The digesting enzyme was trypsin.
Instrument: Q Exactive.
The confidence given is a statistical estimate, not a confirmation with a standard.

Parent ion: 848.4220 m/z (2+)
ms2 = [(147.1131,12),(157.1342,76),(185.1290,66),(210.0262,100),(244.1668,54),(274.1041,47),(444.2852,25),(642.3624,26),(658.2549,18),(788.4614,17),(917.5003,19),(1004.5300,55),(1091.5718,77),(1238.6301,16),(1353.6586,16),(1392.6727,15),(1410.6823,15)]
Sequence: AITGDFSSESGSISLPK
How sure: 99%
Mods: none
Calculated monoisotopic mass: 1694.8363 Da
Precursor mass error: -4.0 ppm
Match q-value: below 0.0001
Measured neutral mass: 1694.829 Da
Order not shown by the fragments: A1-I2, S10-I13, S14-L15
Marked peaks: 147.11 y1, 157.13 a2, 185.13 b2, 244.17 y2, 274.10 internal-TGD, 444.29 y4, 788.46 y8, 917.50 y9, 1004.53 y10, 1091.57 y11, 1238.63 y12, 1353.66 y13, 1392.67 y14-H2O, 1410.68 y14